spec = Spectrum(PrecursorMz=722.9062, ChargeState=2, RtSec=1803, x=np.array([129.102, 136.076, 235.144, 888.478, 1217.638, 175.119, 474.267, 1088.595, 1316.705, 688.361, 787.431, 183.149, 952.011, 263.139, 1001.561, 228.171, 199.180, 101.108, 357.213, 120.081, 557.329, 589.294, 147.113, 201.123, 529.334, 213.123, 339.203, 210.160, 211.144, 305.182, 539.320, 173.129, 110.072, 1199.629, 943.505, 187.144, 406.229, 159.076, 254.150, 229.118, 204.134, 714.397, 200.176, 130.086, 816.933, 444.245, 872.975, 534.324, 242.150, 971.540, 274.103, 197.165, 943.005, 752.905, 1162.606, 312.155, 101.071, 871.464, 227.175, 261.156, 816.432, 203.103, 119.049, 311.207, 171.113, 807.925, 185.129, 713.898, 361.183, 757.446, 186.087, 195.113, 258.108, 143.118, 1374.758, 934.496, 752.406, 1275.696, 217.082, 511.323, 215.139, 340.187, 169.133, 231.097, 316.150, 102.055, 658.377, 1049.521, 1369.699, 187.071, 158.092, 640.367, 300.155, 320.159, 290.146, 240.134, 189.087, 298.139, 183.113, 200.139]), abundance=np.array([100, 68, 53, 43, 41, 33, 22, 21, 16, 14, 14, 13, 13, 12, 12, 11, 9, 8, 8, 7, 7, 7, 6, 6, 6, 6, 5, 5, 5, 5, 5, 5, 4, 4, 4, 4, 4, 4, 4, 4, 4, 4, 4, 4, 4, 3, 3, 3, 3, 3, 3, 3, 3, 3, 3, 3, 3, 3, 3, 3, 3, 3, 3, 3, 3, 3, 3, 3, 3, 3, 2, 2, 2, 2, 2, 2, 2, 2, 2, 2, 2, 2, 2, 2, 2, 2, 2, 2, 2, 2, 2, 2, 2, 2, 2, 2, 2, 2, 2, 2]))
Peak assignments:
a1 101.108
immonium E 102.055
y1-NH3 158.092
internal-AD-CO 159.076
internal-SI-CO 173.129
y1 175.119
internal-SI-H2O 183.113
internal-LA 185.129
internal-AD 187.071
internal-IT-CO 187.144
internal-ES-CO 189.087
a2 200.176
internal-SI 201.123
b2-H2O 210.160
b2-NH3 211.144
internal-IT 215.139
internal-ES 217.082
b2 228.171
internal-VE 229.118
y2 290.146
internal-VES-H2O 298.139
internal-DLA 300.155
internal-VES 316.150
b3-H2O 339.203
b3-NH3 340.187
b3 357.213
y3 361.183
b4 444.245
y4 474.267
a5 529.334
b5-H2O 539.320
b5 557.329
y5 589.294
b6-H2O 640.367
b6 658.377
y6 688.361
precursor-H2O 2+ 713.898
precursor-NH3 2+ 714.397
b7 757.446
y7 787.431
y8 888.478
b9 971.540
y9 1001.561
y10 1088.595
y11-H2O 1199.629
y11 1217.638
y12 1316.705
Assignment: KVESITVVDLADR
Probability correct: 0.99
Chemical formula: C62H109N17O22
Mass error: +3.1 ppm
Intensity explained: 47%
From protein: FAD-dependent pyridine nucleotide-disulfide oxidoreductase (Cthe_0200, A3DBW2)
Position in protein: 164-176
Taxon: Acetivibrio thermocellus
Order not fixed by the main ion series: none

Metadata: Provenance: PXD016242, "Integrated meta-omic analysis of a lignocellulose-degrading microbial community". Experimental condition: organism: SEM1b microbial consortium (Ruminiclostridium thermocellum, Coprothermobacter proteolyticus, Methanothermobacter thermautotrophicus and others); material: cells from culture; medium: spruce cellulose medium; time: 23 h. Proteolysis was carried out with trypsin. Instrument and fragmentation method: Q Exactive, HCD.